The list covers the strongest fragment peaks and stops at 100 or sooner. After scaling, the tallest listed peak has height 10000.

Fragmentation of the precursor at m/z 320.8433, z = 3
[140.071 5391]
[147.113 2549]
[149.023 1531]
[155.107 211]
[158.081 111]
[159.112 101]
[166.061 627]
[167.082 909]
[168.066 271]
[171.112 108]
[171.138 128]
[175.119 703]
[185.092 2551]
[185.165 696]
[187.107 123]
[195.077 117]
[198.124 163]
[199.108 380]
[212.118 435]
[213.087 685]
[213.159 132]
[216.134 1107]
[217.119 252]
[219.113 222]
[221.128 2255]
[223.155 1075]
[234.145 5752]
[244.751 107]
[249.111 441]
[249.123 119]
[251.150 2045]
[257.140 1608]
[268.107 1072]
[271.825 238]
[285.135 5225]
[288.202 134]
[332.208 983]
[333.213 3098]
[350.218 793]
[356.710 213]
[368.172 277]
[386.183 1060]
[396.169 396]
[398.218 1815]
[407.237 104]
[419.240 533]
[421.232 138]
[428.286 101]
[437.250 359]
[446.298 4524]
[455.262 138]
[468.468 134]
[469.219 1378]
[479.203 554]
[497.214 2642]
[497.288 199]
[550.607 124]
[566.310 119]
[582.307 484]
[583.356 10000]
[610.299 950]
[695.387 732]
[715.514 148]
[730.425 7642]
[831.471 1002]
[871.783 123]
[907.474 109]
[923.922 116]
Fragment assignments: 147.11 [y1+ +K], 234.15 [y2+ +S], 333.21 [y3+ +V], 446.30 [y4+ +L], 583.36 [y5+ +H], 730.43 [y6+ +F], 831.47 [y7+ +T], 216.13 [y2-H2O+], 217.12 [y2-NH3+], 428.29 [y4-H2O+], 356.71 [y6-H2O++], 407.24 [y7-H2O++], 213.09 [b2-H2O+], 497.21 [b4-H2O+], 249.11 [b4-H2O++], 610.30 [b5-H2O+], 159.11 [int. VS-CO], 185.17 [int. LV-CO], 187.11 [int. VS], 213.16 [int. LV], 221.13 [int. TF-CO], 223.16 [int. HL-CO], 249.12 [int. TF], 251.15 [int. HL], 257.14 [int. FH-CO], 285.14 [int. FH], 350.22 [int. HLV], 368.17 [int. TFH-H2O], 386.18 [int. TFH], 398.22 [int. FHL], 437.25 [int. HLVS], 497.29 [int. FHLV]
Potential peptides:
#1 ETFHLVSK - secure
Modifications: none | Calculated monoisotopic mass: 959.5076 Da | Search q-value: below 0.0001 | Neutral mass: 959.508 Da

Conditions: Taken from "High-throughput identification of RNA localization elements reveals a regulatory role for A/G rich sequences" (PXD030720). The sample analysed here came from Mus musculus. Conditions of this sample: material: RNA pull-down eluate from differentiated neuronal cell lysate; extract: desthiobiotinylated RNA affinity purification. The peptides result from digestion with trypsin. Instrument = Q Exactive HF. Fragment peaks have been charge-reduced to 1+ wherever their charge could be determined.